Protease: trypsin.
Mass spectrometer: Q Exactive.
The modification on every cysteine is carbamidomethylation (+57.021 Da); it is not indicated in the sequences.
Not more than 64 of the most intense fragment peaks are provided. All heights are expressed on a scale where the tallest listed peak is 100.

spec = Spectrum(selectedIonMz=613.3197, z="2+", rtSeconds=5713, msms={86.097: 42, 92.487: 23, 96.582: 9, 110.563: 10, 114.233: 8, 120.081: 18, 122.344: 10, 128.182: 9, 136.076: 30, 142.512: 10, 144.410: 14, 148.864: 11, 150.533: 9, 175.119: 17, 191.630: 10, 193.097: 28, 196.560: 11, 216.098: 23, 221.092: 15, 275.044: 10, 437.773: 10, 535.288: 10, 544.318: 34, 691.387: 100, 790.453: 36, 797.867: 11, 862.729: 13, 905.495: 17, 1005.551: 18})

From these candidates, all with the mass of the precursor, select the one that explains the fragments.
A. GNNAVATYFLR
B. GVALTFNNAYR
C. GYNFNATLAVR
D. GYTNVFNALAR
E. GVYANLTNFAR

D: GYTNVFNALAR. Matched b and y fragment ions: 1 for A, 1 for B, 3 for C, 6 for D and 1 for E.

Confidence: 0.99
Annotated peaks: 175.119 (y1 +R), 544.318 (y5), 691.387 (y6 +F), 790.453 (y7 +V), 1005.551 (y9 +TN), 221.092 (b2 +GY), 193.097 (a2), 216.098 (internal TN), 86.097 (immonium L/I), 120.081 (immonium F), 136.076 (immonium Y)